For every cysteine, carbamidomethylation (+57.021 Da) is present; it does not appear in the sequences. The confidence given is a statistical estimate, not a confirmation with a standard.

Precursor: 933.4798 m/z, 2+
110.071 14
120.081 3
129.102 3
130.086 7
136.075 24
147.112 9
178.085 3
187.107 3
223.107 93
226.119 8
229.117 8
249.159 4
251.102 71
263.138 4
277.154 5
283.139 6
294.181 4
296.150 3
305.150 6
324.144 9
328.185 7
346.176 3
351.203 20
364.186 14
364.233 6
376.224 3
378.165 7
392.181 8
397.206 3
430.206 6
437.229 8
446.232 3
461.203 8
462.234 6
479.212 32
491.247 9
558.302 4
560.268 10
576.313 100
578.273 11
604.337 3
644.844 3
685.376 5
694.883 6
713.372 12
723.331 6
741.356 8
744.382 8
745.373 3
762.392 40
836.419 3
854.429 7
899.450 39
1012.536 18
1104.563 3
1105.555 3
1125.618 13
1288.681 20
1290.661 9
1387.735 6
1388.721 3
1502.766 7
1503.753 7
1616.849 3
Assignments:
mz,ion
110.071,Imm-H
120.081,Imm-F
129.102,y1-H2O
130.086,y1-NH3
136.075,Imm-Y
147.112,y1
223.107,a2
226.119,internal PQ
229.117,internal LD
251.102,b2
263.138,internal VY
277.154,y2-NH3
283.139,internal PQG
294.181,y2
296.150,internal HW-CO
324.144,internal HW
328.185,internal LDV
346.176,b3-H2O
351.203,y3
364.186,b3
364.233,internal LIH
376.224,internal VYL
378.165,internal DVY
392.181,internal YLD
430.206,internal PQGF
437.229,internal IHW
461.203,b4-H2O
462.234,y4-NH3
479.212,b4
491.247,internal YLDV
560.268,b5-H2O
576.313,y5
578.273,b5
644.844,y10++
723.331,b6-H2O
745.373,y6-NH3
762.392,y6
836.419,b7-H2O
854.429,b7
899.450,y7
1012.536,y8
1104.563,b9
1125.618,y9
1288.681,y10
1290.661,b10
1387.735,y11
1502.766,y12
First choice: SYLDVYLIHWPQGFK
Confidence: firm, 99%
Formula: C92H128N20O22
Precursor mass error: -3.3 ppm
Intensity explained: 89%
Bond coverage: 12 of 14
Measured neutral mass: 1864.945 Da
Order not shown by the fragments: S1-Y2, P11-Q12

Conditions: Organism: Homo sapiens. Sample conditions: run type: fraction series; strain: MHCC97H; material: cells; health: hepatocellular carcinoma; method: Q Exactive, data-dependent LC-MS/MS. The experiment used HCD for fragmentation.